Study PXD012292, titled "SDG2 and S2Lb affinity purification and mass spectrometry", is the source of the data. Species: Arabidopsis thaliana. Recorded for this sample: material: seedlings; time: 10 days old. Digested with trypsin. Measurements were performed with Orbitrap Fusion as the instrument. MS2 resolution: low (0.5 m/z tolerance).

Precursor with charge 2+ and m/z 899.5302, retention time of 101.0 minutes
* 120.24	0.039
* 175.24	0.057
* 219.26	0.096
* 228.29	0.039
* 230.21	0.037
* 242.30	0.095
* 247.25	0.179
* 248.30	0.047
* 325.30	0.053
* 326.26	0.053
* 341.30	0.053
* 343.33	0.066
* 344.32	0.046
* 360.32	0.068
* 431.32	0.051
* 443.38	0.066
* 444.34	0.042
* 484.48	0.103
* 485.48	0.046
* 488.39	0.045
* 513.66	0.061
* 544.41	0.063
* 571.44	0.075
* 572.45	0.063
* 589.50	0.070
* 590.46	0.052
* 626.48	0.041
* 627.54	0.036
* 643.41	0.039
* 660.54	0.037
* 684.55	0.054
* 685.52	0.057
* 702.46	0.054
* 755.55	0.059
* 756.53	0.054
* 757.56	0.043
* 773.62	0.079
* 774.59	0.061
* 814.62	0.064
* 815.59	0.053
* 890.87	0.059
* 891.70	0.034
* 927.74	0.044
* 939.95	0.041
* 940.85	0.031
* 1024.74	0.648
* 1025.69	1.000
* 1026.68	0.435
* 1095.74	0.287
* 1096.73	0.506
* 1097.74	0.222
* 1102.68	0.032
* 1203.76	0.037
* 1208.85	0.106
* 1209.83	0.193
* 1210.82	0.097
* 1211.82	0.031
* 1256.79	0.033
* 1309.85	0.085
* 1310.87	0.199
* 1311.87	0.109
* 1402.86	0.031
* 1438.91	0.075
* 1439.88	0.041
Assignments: {"1025.69": "y8", "1096.73": "y9", "1026.68": "y8 iso1", "1097.74": "y9 iso1", "1310.87": "y11", "1209.83": "y10", "1311.87": "y11 iso1", "1210.82": "y10 iso1", "773.62": "b7", "571.44": "b5-H2O", "589.50": "b5", "755.55": "b7-H2O", "685.52": "b6-NH3", "175.24": "y1", "684.55": "b6-H2O", "702.46": "b6", "341.30": "b3", "488.39": "b4", "444.34": "y3", "228.29": "b2"}
Match: NLLM[Oxidation]TLASRQPIIRR (fairly high, 90%) or FVIQTLAPLGC[Carbamidomethyl]LPIVR picked at isotope +1 (very low, 5%)
Modified residues: oxidation on M4; Monoisotopic mass: 1797.0407 Da; Mass error: +2.9 ppm; Neutral mass: 1797.046 Da